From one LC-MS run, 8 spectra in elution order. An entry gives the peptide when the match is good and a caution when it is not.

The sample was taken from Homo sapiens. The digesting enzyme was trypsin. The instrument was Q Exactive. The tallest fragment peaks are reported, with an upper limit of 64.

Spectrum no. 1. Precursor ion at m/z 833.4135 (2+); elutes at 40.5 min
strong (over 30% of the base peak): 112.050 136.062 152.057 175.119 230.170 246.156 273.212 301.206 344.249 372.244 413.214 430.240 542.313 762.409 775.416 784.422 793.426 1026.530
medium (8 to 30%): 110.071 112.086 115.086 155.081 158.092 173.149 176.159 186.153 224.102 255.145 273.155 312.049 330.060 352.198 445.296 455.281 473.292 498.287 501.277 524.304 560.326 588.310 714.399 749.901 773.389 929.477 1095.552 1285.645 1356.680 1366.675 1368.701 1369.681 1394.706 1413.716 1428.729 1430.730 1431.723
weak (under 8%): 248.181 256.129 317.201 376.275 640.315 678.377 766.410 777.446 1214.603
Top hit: (tmt)-AATS(ph)PGVGQSAPGTR (very high)
Order not fixed by the main ion series: G6-V7, G8-Q9, P12-T14
Identified fragments: 112.086 is imm(R-NH3) | 155.081 is internal PG | 158.092 is y1-NH3 | 175.119 is y1 | 230.170 is whole tag | 256.129 is internal SAP | 273.212 is a1 | 301.206 is b1 | 344.249 is a2 | 372.244 is b2 | 413.214 is y4-NH3 | 430.240 is y4 | 445.296 is a3 | 455.281 is b3-H2O | 473.292 is b3 | 501.277 is y5 | 542.313 is b4-H3PO4 | 588.310 is y6 | 773.389 is y8 | 784.422 is precursor-H3PO4²⁺ | 929.477 is y10 | 1026.530 is y11 | 1095.552 is y12-H3PO4

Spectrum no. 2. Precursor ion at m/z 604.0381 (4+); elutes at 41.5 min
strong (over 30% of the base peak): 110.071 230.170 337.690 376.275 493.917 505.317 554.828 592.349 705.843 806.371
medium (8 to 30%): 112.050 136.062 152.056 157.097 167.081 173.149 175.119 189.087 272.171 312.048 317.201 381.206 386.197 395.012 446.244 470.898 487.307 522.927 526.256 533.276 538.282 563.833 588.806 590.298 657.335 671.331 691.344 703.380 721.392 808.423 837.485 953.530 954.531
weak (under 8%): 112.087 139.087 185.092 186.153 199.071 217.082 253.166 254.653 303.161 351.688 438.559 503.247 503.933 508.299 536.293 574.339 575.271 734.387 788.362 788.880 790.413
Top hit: (tmt)-SESGTDLREHS(ph)PSESEK(tmt) (very high)
Order not fixed by the main ion series: L7-R8, E9-H10, S11-P12
Identified fragments: 110.071 is imm(H) | 112.087 is imm(R-NH3) | 157.097 is internal PS-CO | 167.081 is internal PS-H2O | 185.092 is internal PS | 189.087 is internal ES-CO | 199.071 is internal ES-H2O | 217.082 is internal ES | 230.170 is whole tag | 253.166 is y2²⁺ | 317.201 is b1 | 376.275 is y1 | 446.244 is b2 | 487.307 is y2-H2O | 505.317 is y2 | 533.276 is b3 | 536.293 is internal LREH | 538.282 is b8²⁺ | 574.339 is y3-H2O | 590.298 is b4 | 592.349 is y3 | 671.331 is b10²⁺ | 691.344 is b5 | 703.380 is y4-H2O | 705.843 is b11-H3PO4²⁺ | 721.392 is y4 | 788.362 is b6-H2O | 790.413 is y5-H2O | 806.371 is b6 | 808.423 is y5

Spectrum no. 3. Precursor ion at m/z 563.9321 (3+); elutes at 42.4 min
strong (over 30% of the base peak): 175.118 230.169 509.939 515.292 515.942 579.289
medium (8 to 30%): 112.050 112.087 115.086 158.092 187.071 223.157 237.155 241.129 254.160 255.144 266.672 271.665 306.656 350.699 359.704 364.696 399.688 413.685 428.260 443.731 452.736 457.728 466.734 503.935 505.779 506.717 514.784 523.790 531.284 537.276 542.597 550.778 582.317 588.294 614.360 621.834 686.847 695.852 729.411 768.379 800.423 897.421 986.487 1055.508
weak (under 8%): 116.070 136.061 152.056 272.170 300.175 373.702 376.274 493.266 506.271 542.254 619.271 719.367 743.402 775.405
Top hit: (tmt)-SRS(ph)GEGEVSGLM(ox)R (high); (tmt)-S(ph)RSGEGEVSGLM(ox)R (very low)
These differ only in where the modification sits.
Order not fixed by the main ion series: S1-R2, S3-E5, G6-E7, S9-M12
Identified fragments (first sequence): 112.087 is imm(R-NH3) | 158.092 is y1-NH3 | 175.118 is y1 | 230.169 is whole tag | 237.155 is b2²⁺ | 271.665 is b3-H3PO4²⁺ | 300.175 is b4-H3PO4²⁺ | 364.696 is b5-H3PO4²⁺ | 413.685 is b5²⁺ | 428.260 is y4-CH4SO | 457.728 is b7-H3PO4²⁺ | 506.717 is b7²⁺ | 515.292 is y5-CH4SO | 542.597 is precursor-CH4SO³⁺ | 550.778 is b9-H3PO4²⁺ | 579.289 is y5 | 614.360 is y6-CH4SO | 619.271 is b10-H2O²⁺ | 743.402 is y7-CH4SO | 800.423 is y8-CH4SO | 986.487 is y10-CH4SO

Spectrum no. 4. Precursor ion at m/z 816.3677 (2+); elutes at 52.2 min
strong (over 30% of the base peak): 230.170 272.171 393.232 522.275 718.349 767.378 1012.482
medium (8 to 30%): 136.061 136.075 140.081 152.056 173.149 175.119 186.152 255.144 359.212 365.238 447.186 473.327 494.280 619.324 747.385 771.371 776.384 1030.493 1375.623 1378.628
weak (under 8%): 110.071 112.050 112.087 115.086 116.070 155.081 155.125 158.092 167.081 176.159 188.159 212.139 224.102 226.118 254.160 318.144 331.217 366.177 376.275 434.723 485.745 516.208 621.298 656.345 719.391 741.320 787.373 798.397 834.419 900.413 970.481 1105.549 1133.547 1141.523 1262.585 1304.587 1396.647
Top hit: (tmt)-YEPQS(ph)PGYEPR (very high)
Order not fixed by the main ion series: G7-E9
Identified fragments: 112.087 is imm(R-NH3) | 136.075 is imm(Y) | 155.081 is internal PG | 158.092 is y1-NH3 | 175.119 is y1 | 226.118 is internal PQ | 230.170 is whole tag | 254.160 is y2-H2O | 255.144 is y2-NH3 | 272.171 is y2 | 318.144 is internal PGY | 365.238 is a1 | 393.232 is b1 | 447.186 is internal PGYE | 494.280 is a2 | 522.275 is b2 | 619.324 is b3 | 621.298 is y5 | 718.349 is y6 | 719.391 is a4 | 747.385 is b4 | 767.378 is precursor-H3PO4²⁺ | 787.373 is y7-H3PO4 | 970.481 is b7-H3PO4 | 1012.482 is y9-H3PO4 | 1133.547 is b8-H3PO4 | 1141.523 is y10-H3PO4 | 1262.585 is b9-H3PO4

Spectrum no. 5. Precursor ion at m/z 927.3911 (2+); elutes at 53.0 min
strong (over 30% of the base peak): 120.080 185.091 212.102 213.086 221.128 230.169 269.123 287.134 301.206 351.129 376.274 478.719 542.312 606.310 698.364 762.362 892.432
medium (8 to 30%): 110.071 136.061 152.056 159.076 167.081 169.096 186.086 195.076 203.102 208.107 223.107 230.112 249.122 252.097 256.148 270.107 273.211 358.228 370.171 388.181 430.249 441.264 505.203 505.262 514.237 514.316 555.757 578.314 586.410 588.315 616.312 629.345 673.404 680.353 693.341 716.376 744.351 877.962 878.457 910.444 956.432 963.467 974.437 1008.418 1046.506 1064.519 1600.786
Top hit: (tmt)-AGM(ox)TSS(ph)PDATTGQTFG (high)
Order not fixed by the main ion series: S6-T14, F15-G16
Identified fragments: 120.080 is imm(F) | 223.107 is y2 | 230.169 is whole tag | 269.123 is internal TGQ-H2O | 273.211 is a1 | 287.134 is internal TGQ | 301.206 is b1 | 358.228 is b2 | 388.181 is internal TTGQ | 441.264 is b3-CH4SO | 505.262 is b3 | 542.312 is b4-CH4SO | 578.314 is a4 | 606.310 is b4 | 629.345 is b5-CH4SO | 693.341 is b5 | 762.362 is b6-H3PO4 | 974.437 is b8-H3PO4 | 1008.418 is b8-CH4SO

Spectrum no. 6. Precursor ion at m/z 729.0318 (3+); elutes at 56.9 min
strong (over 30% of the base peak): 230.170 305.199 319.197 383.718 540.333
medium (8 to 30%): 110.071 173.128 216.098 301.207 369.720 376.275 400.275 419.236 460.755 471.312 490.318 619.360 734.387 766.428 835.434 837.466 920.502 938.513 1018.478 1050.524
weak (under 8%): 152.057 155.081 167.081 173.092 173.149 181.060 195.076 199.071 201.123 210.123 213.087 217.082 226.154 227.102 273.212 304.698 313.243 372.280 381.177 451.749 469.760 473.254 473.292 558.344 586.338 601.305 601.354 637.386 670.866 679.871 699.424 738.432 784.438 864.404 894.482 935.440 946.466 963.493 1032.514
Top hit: (tmt)-AVAS(ph)PEATVSQTDENK(tmt) (very high)
Order not fixed by the main ion series: S4-E6, T8-V9
Identified fragments: 155.081 is internal AT-H2O | 173.092 is internal AT | 173.128 is internal TV-CO | 199.071 is internal TD-H2O | 201.123 is internal TV | 216.098 is internal SQ | 217.082 is internal TD | 227.102 is internal PE | 230.170 is whole tag | 273.212 is a1 | 301.207 is b1 | 372.280 is a2 | 376.275 is y1 | 400.275 is b2 | 471.312 is b3 | 473.292 is y2-NH3 | 490.318 is y2 | 540.333 is b4-H3PO4 | 601.354 is y3-H2O | 619.360 is y3 | 637.386 is b5-H3PO4 | 734.387 is y4 | 766.428 is b6-H3PO4 | 835.434 is y5 | 837.466 is b7-H3PO4 | 864.404 is b6 | 935.440 is b7 | 938.513 is b8-H3PO4 | 946.466 is y6-NH3 | 963.493 is y6 | 1018.478 is b8-H2O | 1032.514 is y7-H2O | 1050.524 is y7

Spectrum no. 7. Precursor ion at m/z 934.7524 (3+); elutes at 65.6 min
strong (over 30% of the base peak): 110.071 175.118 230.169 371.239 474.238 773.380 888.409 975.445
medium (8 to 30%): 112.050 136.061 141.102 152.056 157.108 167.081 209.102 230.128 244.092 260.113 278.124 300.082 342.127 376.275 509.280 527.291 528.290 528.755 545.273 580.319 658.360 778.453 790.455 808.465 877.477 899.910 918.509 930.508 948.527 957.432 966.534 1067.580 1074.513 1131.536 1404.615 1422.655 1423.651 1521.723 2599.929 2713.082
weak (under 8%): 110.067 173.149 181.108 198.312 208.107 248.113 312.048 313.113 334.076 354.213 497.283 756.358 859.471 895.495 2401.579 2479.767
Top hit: (tmt)-EDALDDSVSSSS(ph)VHASPLASS(ph)PVR (very low); (tmt)-EDALDDSVSSS(ph)SVHASPLASS(ph)PVR (very low); (tmt)-EDALDDSVSS(ph)SSVHASPLASS(ph)PVR (very low); (tmt)-EDALDDSVS(ph)SSSVHASPLASS(ph)PVR (very low)
These differ only in where the modification sits.
Identified fragments (first sequence): 110.071 is imm(H) | 157.108 is y1-H2O | 175.118 is y1 | 181.108 is internal HA-CO | 209.102 is internal HA | 230.169 is whole tag | 354.213 is y3-NH3 | 371.239 is y3 | 474.238 is b2 | 527.291 is y5-H3PO4 | 545.273 is b3 | 658.360 is b4 | 773.380 is b5 | 808.465 is y8-H3PO4 | 888.409 is b6 | 895.495 is y9-H3PO4 | 899.910 is b16-H3PO4²⁺ | 957.432 is b7-H2O | 966.534 is y10-H3PO4 | 975.445 is b7 | 1074.513 is b8 | 1404.615 is b12-H3PO4

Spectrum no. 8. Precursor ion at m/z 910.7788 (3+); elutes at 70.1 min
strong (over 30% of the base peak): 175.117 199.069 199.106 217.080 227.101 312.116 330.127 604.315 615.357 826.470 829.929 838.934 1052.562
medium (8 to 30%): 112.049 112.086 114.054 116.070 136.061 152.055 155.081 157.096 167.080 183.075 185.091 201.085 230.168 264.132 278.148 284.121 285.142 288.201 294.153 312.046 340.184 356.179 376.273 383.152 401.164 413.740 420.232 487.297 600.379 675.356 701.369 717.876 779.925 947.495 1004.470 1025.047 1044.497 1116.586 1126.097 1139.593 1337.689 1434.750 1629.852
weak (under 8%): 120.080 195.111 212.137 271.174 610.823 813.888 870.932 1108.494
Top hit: (ac)-ASEAPSPPRS(ph)PPPPTSPEPELAQLR (low); (ac)-ASEAPS(ph)PPRSPPPPTSPEPELAQLR (low)
These differ only in where the modification sits.
Identified fragments (first sequence): 112.086 is imm(R-NH3) | 114.054 is b1 | 157.096 is internal PS-CO | 167.080 is internal PS-H2O | 175.117 is y1 | 183.075 is b2-H2O | 185.091 is internal PS | 195.111 is internal PP | 199.069 is internal SE-H2O | 199.106 is internal PT | 201.085 is b2 | 217.080 is internal SE | 227.101 is internal PE | 271.174 is y2-NH3 | 288.201 is y2 | 312.116 is b3-H2O | 330.127 is b3 | 340.184 is internal PEL | 383.152 is b4-H2O | 401.164 is b4 | 413.740 is y7²⁺ | 487.297 is y4 | 600.379 is y5 | 717.876 is y13²⁺ | 826.470 is y7 | 1004.470 is b10-H3PO4 | 1052.562 is y9 | 1116.586 is y21-H3PO4²⁺ | 1139.593 is y10 | 1337.689 is y12 | 1434.750 is y13